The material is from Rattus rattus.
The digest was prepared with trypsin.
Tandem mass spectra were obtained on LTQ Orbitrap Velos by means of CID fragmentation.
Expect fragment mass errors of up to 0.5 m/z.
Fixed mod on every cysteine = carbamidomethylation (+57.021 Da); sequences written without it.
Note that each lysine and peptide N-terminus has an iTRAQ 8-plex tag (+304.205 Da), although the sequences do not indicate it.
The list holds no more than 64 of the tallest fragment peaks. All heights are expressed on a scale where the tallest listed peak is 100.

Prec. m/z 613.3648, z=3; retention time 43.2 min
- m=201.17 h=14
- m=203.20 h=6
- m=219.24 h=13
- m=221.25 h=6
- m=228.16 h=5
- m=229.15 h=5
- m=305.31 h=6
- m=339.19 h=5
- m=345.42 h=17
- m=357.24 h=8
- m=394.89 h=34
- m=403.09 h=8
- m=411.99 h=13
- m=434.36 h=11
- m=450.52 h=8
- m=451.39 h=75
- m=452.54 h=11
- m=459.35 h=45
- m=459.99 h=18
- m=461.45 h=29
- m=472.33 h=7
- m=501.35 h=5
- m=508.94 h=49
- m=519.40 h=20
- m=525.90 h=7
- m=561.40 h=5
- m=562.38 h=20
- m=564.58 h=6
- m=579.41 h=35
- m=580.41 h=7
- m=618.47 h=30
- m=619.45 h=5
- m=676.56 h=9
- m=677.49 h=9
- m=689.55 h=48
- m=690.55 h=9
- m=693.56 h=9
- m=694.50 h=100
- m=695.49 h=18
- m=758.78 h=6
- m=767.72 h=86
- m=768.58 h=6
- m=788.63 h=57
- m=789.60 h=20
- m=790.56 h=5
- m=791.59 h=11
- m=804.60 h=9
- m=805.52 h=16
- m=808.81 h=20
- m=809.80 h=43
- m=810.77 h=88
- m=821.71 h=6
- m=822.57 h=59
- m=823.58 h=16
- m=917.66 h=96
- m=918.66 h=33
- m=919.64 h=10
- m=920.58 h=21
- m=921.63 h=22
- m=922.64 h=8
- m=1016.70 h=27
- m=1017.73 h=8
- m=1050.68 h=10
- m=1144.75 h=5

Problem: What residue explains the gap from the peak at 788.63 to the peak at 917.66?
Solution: Observed 129.03, residue mass 129.04, matched to glutamate (E).

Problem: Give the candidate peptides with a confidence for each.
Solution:
1) TIVAVEVQDQK | 99%

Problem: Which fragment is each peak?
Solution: 345.42 [b4^2+], 394.89 [b5^2+], 411.99 [y4^2+], 434.36 [y1-NH3], 450.52 [b6-H2O^2+], 451.39 [y1], 452.54 [y1 iso1], 459.35 [b6^2+], 461.45 [y5^2+], 501.35 [b2-H2O], 508.94 [b7^2+], 519.40 [b2], 525.90 [y6^2+], 561.40 [y2-H2O], 562.38 [y2-NH3], 579.41 [y2], 580.41 [y2 iso1], 618.47 [b3], 619.45 [b3 iso1], 676.56 [y3-H2O], 689.55 [b4], 690.55 [b4 iso1], 694.50 [y3], 695.49 [y3 iso1], 788.63 [b5], 789.60 [b5 iso1], 804.60 [y4-H2O], 805.52 [y4-NH3], 822.57 [y4], 823.58 [y4 iso1], 917.66 [b6], 918.66 [b6 iso1], 921.63 [y5], 922.64 [y5 iso1], 1016.70 [b7], 1017.73 [b7 iso1], 1050.68 [y6], 1144.75 [b8]

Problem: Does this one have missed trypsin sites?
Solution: None present.

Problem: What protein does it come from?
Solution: Kinesin-like protein KIF1A (Kif1a, F1M4A4, Rattus norvegicus), residues 792 to 802.